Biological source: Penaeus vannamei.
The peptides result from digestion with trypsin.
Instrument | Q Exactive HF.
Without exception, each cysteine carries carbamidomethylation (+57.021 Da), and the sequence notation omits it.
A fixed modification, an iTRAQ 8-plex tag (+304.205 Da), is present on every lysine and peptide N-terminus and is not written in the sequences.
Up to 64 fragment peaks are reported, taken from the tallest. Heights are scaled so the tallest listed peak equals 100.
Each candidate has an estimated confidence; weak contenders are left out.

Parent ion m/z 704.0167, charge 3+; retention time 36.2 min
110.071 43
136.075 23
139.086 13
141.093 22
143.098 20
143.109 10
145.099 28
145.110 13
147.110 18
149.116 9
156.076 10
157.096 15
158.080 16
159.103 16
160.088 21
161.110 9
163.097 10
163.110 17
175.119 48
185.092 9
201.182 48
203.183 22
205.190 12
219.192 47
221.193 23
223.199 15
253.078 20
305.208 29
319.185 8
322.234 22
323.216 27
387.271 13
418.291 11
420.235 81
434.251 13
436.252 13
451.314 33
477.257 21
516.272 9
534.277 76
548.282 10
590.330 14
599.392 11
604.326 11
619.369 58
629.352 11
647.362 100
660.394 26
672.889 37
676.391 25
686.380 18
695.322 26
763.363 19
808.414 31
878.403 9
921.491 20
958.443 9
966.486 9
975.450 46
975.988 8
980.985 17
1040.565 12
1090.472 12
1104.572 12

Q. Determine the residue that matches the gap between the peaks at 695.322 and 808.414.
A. The gap comes to 113.092. The residue that fits is leucine or isoleucine (L/I), residue mass 113.084.

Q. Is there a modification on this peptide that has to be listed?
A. No, none.

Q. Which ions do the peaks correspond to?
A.
| m/z | ion |
|---|---|
| 175.12 | y_1 |
| 434.25 | b_1 |
| 548.28 | y_5 |
| 695.32 | b_3 |
| 763.36 | y_7 |
| 808.41 | b_4 |
| 878.40 | y_8 |
| 921.49 | b_5 |
| 975.45 | y_9 |
| 1090.47 | y_10 |

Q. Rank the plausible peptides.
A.
1. ETCLLVDPDNTSASQR - 99%

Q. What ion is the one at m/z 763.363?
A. mz=763.363; ion=y_7; description=the last 7 residues (NTSASQR), charge 1+

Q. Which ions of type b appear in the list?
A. b1, b3, b4 and b5.

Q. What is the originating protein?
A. Aminopeptidase (C7M84_007121, A0A3R7P3F9), residues 284 to 299.